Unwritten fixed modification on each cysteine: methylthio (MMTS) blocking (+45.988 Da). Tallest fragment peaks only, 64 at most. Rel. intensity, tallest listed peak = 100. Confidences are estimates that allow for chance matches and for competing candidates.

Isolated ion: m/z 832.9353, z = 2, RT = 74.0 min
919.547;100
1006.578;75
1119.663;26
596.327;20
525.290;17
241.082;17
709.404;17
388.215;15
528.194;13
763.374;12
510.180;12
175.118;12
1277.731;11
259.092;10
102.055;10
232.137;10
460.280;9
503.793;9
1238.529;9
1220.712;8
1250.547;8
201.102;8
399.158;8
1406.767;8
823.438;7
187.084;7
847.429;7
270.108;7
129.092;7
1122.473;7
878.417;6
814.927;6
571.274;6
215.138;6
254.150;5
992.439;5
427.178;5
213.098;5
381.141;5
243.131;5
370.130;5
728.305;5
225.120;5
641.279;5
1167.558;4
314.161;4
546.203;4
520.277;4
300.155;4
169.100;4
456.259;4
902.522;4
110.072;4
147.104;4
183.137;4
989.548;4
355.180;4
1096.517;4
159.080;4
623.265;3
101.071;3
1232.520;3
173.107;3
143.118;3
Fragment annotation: y1 at 175.118; y5 at 525.290; y6 at 596.327; y7 at 709.404; y9 at 919.547; y9++ at 460.280; y10 at 1006.578; y10++ at 503.793; y11 at 1119.663; y12 at 1220.712; y13 at 1277.731; y14 at 1406.767; b2 at 259.092; b5 at 546.203; y9-NH3 at 902.522; y10-NH3 at 989.548; b2-H2O at 241.082; b5-H2O at 528.194; b6-H2O at 641.279; b7-H2O at 728.305; a1 at 102.055; int(TL) at 215.138; immonium H at 110.072
Ranking: {"EEEGTLSPILAHGGVR": "almost certain, 99%"}
Mods: none
Calculated mass: 1663.8529 Da
Error: +1.9 ppm
Intensity explained: 62%
Bond coverage: 10 of 15
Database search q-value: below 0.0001
Protein's organism: Gallus gallus

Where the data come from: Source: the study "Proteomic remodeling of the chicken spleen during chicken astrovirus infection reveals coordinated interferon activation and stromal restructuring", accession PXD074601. organism=Gallus gallus. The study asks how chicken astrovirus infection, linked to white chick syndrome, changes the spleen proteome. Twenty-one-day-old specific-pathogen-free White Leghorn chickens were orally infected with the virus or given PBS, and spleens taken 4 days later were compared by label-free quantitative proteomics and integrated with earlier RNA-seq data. The sample: strain: specific-pathogen-free White Leghorn; material: spleen; time: 4 days post-infection. For digestion, trypsin was used. Analysis was carried out on Q Exactive.